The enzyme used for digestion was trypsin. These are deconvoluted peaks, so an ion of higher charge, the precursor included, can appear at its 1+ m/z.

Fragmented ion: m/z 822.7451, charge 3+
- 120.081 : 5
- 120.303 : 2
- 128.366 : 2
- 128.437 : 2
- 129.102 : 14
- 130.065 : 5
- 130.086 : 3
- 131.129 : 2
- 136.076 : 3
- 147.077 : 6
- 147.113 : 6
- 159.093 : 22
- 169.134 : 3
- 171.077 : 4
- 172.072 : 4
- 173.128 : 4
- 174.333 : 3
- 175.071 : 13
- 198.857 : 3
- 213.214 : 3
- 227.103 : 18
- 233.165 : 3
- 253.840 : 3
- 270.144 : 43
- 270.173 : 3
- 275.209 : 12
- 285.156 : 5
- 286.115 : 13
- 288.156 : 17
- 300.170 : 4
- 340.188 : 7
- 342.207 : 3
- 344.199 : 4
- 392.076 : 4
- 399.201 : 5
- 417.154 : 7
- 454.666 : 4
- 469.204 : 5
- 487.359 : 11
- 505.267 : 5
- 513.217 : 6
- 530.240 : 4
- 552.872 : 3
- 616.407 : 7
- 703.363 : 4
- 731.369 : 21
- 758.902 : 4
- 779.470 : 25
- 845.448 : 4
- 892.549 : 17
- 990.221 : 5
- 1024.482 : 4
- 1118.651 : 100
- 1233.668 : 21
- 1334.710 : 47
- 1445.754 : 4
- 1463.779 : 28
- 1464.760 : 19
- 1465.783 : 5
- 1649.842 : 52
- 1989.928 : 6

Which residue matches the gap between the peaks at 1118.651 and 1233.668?
The observed gap, 115.017, agrees with the residue mass of aspartate (D), 115.027.

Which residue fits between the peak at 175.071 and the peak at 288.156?
Gap of 113.085 observed, consistent with residue mass 113.084 for leucine or isoleucine (L/I).

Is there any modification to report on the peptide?
Modifications to report: none.

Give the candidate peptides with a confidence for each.
SSIMNGNLWETDPELYEVIKK
Probability: 0.99

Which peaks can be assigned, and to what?
129.102 y1-H2O; 130.086 y1-NH3; 136.076 imm(Y); 147.077 a2; 147.113 y1; 159.093 imm(W); 172.072 int NG; 175.071 b2; 227.103 int PE; 270.144 b3-H2O; 275.209 y2; 285.156 int GNL; 286.115 int NGN; 288.156 b3; 300.170 int LW; 340.188 int PEL; 399.201 int NGNL; 417.154 int MNGN; 487.359 y4; 505.267 int LYEV; 616.407 y5; 779.470 y6; 892.549 y7; 1118.651 y9; 1233.668 y10; 1334.710 y11; 1445.754 y12-H2O; 1463.779 y12; 1649.842 y13

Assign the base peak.
The peak at m/z 1118.651 comes from y9, that is, the last 9 residues (PELYEVIKK), charge 1+.

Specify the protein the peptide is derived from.
Serine hydroxymethyltransferase (LOC113491873, A0A7E5V9B9, Trichoplusia ni), residues 54 to 74.

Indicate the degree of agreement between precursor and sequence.
Theory gives m/z 822.7456; the error is then -0.5 ppm.

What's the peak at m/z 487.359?
The peak at m/z 487.359 is y4: the last 4 residues (VIKK), charge 1+.